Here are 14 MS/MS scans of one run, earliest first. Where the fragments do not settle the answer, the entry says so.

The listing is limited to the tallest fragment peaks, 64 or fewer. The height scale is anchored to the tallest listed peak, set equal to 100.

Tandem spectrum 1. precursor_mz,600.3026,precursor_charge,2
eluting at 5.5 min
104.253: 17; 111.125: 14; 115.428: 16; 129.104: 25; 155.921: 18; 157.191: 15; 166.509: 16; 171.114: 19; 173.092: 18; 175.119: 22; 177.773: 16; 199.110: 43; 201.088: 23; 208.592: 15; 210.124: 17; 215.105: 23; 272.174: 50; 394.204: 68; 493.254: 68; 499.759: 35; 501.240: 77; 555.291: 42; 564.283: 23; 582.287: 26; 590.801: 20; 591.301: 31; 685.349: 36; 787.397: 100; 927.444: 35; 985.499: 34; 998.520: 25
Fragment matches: 175.119 y1+, 215.105 b2+, 394.204 y6++, 493.254 y8++, 591.301 precursor-H2O++, 787.397 y6+, 985.499 y8+
Shortlist:
  VDPTPEEKER: 0.90
Mass error: +6.4 ppm

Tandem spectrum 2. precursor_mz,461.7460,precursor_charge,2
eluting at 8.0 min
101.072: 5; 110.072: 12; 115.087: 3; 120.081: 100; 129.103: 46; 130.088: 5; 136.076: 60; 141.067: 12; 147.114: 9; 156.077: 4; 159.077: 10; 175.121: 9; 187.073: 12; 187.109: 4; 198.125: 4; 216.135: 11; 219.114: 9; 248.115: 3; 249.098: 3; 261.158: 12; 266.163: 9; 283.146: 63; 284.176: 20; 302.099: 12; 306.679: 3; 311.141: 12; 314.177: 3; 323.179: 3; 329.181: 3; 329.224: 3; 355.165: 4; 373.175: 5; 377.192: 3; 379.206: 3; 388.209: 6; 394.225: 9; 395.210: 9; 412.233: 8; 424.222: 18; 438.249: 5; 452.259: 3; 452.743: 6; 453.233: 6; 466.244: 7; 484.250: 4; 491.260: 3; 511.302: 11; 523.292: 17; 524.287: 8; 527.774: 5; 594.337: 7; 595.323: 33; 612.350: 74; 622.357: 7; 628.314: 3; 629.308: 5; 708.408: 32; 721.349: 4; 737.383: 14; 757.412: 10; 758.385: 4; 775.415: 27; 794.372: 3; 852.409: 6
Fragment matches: 101.072 Imm-Q, 110.072 Imm-H, 120.081 Imm-F, 129.103 y1-H2O+, 130.088 y1-NH3+, 136.076 Imm-Y, 147.114 y1+, 266.163 y2-H2O+, 283.146 a2+, 284.176 y2+, 306.679 y5++, 311.141 b2+, 329.181 internal TVQ, 379.206 y6-H2O++, 388.209 y6++, 394.225 y3-H2O+, 395.210 y3-NH3+, 412.233 y3+, 452.743 precursor-H2O++, 453.233 precursor-NH3++, 466.244 internal TVQH, 511.302 y4+, 594.337 y5-H2O+, 595.323 y5-NH3+, 612.350 y5+, 758.385 y6-NH3+, 775.415 y6+
Shortlist:
  FYTVQHK: 0.99
Mass error: +7.1 ppm
Probably co-isolated: ADDVVYNK (2+, m/z 462.23): 187.073 b2+, 261.158 y2+, 302.099 b3+, 424.222 y3+, 523.292 y4+, 622.357 y5+, 737.383 y6+, 852.409 y7+

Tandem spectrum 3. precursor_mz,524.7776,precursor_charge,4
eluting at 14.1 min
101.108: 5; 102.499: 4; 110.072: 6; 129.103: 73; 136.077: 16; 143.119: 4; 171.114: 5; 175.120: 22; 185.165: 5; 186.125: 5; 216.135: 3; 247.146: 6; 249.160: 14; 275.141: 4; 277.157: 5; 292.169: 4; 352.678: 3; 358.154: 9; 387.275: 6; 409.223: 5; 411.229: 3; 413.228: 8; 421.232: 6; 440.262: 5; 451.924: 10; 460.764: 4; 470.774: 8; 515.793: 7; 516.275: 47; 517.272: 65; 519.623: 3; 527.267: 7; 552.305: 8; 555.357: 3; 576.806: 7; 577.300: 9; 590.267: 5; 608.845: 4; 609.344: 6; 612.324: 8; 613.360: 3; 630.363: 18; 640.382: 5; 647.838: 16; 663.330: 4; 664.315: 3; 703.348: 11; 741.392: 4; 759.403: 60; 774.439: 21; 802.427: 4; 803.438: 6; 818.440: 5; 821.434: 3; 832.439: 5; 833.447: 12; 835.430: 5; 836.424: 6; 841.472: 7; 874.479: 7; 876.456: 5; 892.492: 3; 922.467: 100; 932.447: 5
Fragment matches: 101.108 Imm-K, 129.103 y1-H2O+, 527.267 y9++, 576.806 y10++, 590.267 b5+, 612.324 y11++, 647.838 y12++, 703.348 b6+, 802.427 b7+, 818.440 y15++, 835.430 y7-H2O+, 836.424 y7-NH3+
Shortlist:
  M[Oxidation]NKAELVAAVAEKTDM[Oxidation]SKK: 0.90
Mass error: +7.6 ppm

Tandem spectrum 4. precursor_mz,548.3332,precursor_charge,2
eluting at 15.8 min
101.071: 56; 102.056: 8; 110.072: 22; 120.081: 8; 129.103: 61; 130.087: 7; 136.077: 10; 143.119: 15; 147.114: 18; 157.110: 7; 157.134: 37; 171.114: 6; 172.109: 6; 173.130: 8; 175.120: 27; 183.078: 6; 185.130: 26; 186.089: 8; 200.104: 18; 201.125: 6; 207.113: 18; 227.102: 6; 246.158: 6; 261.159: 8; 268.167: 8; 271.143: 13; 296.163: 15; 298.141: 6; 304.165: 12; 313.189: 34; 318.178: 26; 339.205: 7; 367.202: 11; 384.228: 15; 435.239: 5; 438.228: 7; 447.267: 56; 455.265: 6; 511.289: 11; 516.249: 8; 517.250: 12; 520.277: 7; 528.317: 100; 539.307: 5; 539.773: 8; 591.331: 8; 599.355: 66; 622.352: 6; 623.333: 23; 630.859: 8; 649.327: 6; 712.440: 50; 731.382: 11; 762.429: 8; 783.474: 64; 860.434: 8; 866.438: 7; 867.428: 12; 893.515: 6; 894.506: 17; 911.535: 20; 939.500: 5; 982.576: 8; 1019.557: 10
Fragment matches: 101.071 Imm-Q, 129.103 y1-H2O+, 130.087 y1-NH3+, 143.119 internal IG-CO, 147.114 y1+, 157.134 a2+, 171.114 internal IG, 172.109 internal AQ-CO, 185.130 b2+, 200.104 internal AQ, 261.159 y2+, 268.167 internal PIG, 271.143 internal AQA, 296.163 b3-NH3+, 313.189 b3+, 318.178 y3+, 339.205 internal APIG, 367.202 b4-NH3+, 384.228 b4+, 511.289 y5-NH3+, 528.317 y5+, 599.355 y6+, 712.440 y7+, 783.474 y8+, 894.506 y9-NH3+, 911.535 y9+, 982.576 y10+
Shortlist:
  LAQALAPIGNK: 0.99
Mass error: +6.4 ppm

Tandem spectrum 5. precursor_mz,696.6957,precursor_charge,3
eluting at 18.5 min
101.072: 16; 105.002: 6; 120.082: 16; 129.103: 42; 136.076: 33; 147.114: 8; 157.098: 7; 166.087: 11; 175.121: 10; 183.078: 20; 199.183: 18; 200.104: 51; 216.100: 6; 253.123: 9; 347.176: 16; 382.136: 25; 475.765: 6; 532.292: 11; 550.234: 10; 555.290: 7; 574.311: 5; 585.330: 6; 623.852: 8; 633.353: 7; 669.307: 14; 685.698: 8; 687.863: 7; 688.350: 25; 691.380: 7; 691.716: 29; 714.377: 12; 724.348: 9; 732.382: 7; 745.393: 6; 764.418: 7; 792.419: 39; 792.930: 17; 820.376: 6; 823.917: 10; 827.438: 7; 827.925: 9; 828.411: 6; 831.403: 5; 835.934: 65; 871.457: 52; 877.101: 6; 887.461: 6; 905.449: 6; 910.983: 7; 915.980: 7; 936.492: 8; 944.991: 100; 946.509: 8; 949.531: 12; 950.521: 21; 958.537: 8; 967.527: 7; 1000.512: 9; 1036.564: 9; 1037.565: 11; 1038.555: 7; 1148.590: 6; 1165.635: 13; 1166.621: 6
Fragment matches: 101.072 Imm-Q, 120.082 Imm-F, 129.103 internal GV-CO, 157.098 internal GV, 175.121 y1+, 183.078 b2-NH3+, 200.104 b2+, 216.100 internal ASG, 347.176 b3+, 585.330 y10++, 714.377 y12++, 792.419 y14++, 827.438 y15-NH3++, 835.934 y15++, 871.457 y16++, 936.492 y17-NH3++, 944.991 y17++, 1000.512 y18-NH3++
Shortlist:
  AQFASGVEEVRVQNVNGQR: 0.90
Mass error: +6.9 ppm

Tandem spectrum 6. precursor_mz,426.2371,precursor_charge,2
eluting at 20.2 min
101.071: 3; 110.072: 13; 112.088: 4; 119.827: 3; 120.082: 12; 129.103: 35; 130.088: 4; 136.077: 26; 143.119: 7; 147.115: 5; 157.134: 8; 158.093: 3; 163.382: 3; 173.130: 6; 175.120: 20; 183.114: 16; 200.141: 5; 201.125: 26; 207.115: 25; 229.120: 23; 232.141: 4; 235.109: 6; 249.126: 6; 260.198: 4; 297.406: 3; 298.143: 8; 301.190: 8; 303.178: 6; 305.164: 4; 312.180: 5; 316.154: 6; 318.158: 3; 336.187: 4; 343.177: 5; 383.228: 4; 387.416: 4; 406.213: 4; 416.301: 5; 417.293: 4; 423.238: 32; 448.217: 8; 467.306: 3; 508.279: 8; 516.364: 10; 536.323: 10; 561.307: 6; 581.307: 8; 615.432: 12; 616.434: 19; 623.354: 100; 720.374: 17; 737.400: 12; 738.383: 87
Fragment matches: 112.088 Imm-R-NH3, 120.082 Imm-F, 158.093 y1-NH3+, 175.120 y1+, 201.125 a2+, 229.120 b2+, 249.126 internal TF, 298.143 b3-H2O+, 303.178 y5-H2O++, 305.164 y2-NH3+, 312.180 y5++, 316.154 b3+, 406.213 y3-NH3+, 423.238 y3+, 536.323 y4+, 623.354 y5+, 720.374 y6-H2O+, 738.383 y6+
Shortlist:
  LDSITFR: 0.99
Mass error: +5.6 ppm

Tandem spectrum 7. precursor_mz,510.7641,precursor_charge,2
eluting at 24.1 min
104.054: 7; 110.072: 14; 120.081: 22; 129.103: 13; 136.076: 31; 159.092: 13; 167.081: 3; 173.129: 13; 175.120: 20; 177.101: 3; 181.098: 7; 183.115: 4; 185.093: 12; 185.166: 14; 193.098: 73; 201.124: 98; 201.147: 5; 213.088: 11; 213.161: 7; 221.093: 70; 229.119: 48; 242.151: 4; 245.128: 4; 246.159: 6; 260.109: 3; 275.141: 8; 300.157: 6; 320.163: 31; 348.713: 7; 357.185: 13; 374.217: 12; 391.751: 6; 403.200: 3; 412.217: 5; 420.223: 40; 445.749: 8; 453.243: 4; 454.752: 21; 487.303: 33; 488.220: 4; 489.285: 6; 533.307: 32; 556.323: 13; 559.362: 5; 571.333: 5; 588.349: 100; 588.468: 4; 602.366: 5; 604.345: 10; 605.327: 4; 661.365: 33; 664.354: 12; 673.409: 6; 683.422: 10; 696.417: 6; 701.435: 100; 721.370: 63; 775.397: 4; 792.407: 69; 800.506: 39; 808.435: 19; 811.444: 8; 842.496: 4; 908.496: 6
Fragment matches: 104.054 Imm-M, 175.120 y1+, 201.124 a2+, 229.119 b2+, 242.151 internal LAG, 245.128 y2-NH3+, 260.109 internal AGM, 300.157 b3+, 403.200 y4-NH3+, 420.223 y4+, 488.220 b5+, 533.307 y5+, 664.354 y6+, 721.370 y7+, 792.407 y8+
Shortlist:
  DLAGMIGTSR: 0.99
Mass error: +6.5 ppm
Probably co-isolated: GYVLTLQAR (2+, m/z 510.80): 221.093 b2+, 246.159 y2+, 320.163 b3+, 374.217 y3+, 487.303 y4+, 588.349 y5+, 701.435 y6+, 800.506 y7+

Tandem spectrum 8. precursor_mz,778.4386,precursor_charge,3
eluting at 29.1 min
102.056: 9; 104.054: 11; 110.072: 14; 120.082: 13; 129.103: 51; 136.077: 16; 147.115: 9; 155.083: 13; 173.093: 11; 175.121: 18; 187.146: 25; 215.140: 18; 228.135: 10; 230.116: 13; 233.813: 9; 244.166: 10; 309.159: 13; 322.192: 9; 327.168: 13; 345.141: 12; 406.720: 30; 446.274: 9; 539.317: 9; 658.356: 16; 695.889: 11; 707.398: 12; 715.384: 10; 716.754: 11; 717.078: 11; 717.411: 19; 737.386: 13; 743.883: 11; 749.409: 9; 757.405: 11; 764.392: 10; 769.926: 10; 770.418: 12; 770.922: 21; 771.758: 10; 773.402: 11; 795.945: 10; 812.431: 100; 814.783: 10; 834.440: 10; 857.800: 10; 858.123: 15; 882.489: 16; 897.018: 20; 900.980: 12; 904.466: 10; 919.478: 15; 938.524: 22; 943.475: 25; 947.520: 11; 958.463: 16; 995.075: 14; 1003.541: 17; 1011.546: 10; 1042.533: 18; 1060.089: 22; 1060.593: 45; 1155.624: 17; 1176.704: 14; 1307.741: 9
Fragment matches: 102.056 Imm-E, 104.054 Imm-M, 175.121 y1+, 187.146 a2+, 215.140 b2+, 230.116 internal GAT, 327.168 internal TPGA, 406.720 y8++, 446.274 y4+, 658.356 y6+, 715.384 y7+, 812.431 y8+, 897.018 y17++, 938.524 y18-H2O++, 943.475 y9+, 947.520 y18++, 1011.546 y20++, 1042.533 y10+, 1060.089 y21++, 1060.593 y21++ isotope, 1155.624 y11+
Shortlist:
  ITPGATPLAEKVLVMPGPDTAVR: 0.99
Mass error: +4.9 ppm

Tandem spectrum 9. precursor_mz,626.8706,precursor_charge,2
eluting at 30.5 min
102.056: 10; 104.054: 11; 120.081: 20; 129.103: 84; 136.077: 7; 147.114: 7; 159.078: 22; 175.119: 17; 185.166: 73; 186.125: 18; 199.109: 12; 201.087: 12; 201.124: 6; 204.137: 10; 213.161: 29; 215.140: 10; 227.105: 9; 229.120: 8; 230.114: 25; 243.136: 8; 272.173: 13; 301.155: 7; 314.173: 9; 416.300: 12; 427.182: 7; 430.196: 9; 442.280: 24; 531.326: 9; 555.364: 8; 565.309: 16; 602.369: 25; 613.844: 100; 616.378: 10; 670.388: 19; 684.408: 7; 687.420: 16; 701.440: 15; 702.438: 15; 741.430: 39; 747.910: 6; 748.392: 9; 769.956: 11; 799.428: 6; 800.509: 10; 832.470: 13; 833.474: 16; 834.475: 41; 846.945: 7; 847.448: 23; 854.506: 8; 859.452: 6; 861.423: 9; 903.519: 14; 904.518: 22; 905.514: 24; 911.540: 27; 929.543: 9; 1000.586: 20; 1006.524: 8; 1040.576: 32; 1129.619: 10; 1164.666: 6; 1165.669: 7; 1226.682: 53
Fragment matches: 102.056 Imm-E, 175.119 y1+, 185.166 a2+, 213.161 b2+, 442.280 y4+, 555.364 y5+, 684.408 y6+, 741.430 y7+, 854.506 y8+, 911.540 y9+, 1040.576 y10+
Shortlist:
  LVEGLGEIPGLR: 0.99
Mass error: +6.3 ppm
Probably co-isolated: GKPTNSEFIAMVADKLR (3+, m/z 626.34): 186.125 b2+, 416.300 y3+, 531.326 y4+, 602.369 y5+, 832.470 y7+, 903.519 y8+

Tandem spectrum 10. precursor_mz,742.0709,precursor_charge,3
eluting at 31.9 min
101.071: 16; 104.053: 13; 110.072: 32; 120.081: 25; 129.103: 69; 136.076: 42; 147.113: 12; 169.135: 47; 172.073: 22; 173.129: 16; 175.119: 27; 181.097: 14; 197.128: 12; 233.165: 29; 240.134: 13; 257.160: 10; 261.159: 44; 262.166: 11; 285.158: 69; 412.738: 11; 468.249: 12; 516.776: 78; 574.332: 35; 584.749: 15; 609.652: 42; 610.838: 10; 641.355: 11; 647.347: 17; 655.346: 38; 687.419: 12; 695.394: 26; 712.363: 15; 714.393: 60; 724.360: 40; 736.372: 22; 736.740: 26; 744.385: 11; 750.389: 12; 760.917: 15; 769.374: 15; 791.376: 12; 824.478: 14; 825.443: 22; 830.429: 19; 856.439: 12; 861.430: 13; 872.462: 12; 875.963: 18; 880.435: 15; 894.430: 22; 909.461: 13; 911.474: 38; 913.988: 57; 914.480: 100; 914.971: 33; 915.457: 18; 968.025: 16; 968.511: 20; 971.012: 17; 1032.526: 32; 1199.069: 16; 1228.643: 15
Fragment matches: 110.072 Imm-H, 136.076 Imm-Y, 172.073 b2+, 175.119 y1+, 257.160 a3+, 285.158 b3+, 412.738 y8++, 574.332 y6+, 647.347 y18+++, 687.419 y7+, 769.374 b14++, 824.478 y8+, 856.439 y16-H2O++, 913.988 y17++, 968.511 b9-H2O+
Shortlist:
  NGIIPAKYEDDALHIAAASVR: 0.90
Mass error: +11.7 ppm

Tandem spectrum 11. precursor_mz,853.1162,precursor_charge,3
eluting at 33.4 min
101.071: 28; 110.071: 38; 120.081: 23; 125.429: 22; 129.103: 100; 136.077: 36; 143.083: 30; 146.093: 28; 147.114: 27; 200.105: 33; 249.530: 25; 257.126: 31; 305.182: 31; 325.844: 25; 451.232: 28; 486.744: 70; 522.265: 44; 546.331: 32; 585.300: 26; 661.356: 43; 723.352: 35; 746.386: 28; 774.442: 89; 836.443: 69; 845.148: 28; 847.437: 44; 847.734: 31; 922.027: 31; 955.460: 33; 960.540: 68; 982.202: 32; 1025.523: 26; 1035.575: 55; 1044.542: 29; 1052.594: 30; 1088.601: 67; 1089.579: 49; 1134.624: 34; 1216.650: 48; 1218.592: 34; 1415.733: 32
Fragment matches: 101.071 a1+, 129.103 y1-H2O+, 147.114 y1+, 257.126 b2+, 305.182 y3+, 546.331 y5+, 661.356 y6+, 774.442 y7+, 847.437 precursor-NH3+++, 955.460 b9-NH3+, 960.540 y9+, 1025.523 b10-H2O+, 1088.601 y10+, 1216.650 y11+, 1415.733 y13+
Shortlist:
  QQTQSSLQAAVAQQQSVLDQLSAK: 0.90
Mass error: +4.9 ppm

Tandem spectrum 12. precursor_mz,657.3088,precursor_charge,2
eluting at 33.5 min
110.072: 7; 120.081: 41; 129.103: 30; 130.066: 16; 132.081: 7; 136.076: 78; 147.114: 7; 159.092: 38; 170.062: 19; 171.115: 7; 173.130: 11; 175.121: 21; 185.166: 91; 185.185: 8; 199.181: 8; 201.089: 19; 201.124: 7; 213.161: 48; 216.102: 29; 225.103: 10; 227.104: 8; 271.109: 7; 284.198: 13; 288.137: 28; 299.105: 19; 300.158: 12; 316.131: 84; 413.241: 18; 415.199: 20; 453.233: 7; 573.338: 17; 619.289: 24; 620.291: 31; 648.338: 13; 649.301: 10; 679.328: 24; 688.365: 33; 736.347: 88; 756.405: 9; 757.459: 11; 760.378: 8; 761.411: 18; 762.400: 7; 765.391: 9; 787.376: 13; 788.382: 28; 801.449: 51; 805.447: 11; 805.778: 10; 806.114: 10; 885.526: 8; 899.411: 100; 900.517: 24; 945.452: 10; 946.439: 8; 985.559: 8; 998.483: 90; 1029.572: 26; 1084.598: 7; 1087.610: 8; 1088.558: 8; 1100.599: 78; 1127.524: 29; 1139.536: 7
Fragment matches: 120.081 Imm-F, 136.076 Imm-Y, 159.092 Imm-W, 175.121 y1+, 227.104 internal PE, 288.137 a2+, 316.131 b2+, 415.199 b3+, 453.233 y3+, 679.328 y5+, 736.347 y6+, 899.411 y7+, 998.483 y8+, 1127.524 y9+
Shortlist:
  WEVYGPEMFR: 0.99
Mass error: +9.1 ppm
Probably co-isolated: LVAEVIDELGVR (2+, m/z 656.88): 213.161 b2+, 284.198 b3+, 413.241 b4+, 573.338 y5+, 688.365 y6+, 801.449 y7+, 900.517 y8+, 1100.599 y10+

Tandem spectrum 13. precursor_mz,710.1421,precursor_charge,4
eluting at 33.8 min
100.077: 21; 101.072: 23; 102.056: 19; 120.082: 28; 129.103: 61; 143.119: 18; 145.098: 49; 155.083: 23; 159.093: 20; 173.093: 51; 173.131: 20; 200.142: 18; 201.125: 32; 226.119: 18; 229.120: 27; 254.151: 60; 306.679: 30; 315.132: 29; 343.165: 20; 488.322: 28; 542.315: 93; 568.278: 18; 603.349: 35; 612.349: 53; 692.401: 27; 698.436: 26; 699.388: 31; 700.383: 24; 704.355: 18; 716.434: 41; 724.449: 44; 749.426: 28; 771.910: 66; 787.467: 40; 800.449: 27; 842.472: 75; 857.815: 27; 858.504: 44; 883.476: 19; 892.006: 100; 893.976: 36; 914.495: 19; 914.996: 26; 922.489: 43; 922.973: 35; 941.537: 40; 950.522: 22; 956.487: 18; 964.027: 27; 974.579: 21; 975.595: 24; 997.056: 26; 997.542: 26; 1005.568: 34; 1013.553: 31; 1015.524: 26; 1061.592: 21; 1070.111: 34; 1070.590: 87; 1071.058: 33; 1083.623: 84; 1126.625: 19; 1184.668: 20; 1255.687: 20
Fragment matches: 102.056 Imm-E, 120.082 Imm-F, 306.679 y6++, 612.349 y6+, 699.388 y7+, 858.504 y16-H2O++, 914.495 b16++, 914.996 b16++ isotope, 964.027 b17++, 974.579 y18++, 1013.553 b18++, 1061.592 b19-NH3++, 1070.111 b19++
Shortlist:
  MFLGKTPDLTEVRPELVVLSPGVSPR: 0.60

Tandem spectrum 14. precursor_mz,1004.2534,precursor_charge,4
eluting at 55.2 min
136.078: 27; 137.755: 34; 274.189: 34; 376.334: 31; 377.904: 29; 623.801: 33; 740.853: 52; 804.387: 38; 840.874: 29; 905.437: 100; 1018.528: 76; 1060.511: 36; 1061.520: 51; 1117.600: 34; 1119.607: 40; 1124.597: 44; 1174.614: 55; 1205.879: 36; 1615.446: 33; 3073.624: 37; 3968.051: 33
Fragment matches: 136.078 Imm-Y, 274.189 y2+, 623.801 b11++, 740.853 b13++, 804.387 y7+, 905.437 y8+, 1018.528 y9+, 1060.511 b10+, 1117.600 y10+, 1174.614 y11+
Shortlist:
  IPENPHDSAVWYADTAAEFEVKAAQVGVLTTANEDVR: 0.90
Mass error: +10.0 ppm

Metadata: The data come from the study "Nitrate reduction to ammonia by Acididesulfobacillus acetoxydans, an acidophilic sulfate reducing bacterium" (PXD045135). In terms of species, the sample is from Acididesulfobacillus acetoxydans. Recorded for this sample: strain: DSM 29876; material: cells; medium: anoxic basal medium with glycerol and yeast extract; time: mid-exponential phase; treatment: nitrate as electron acceptor (20 mM nitrate). Enzyme: trypsin. Mass spectrometer Orbitrap Exploris 480, fragmentation HCD.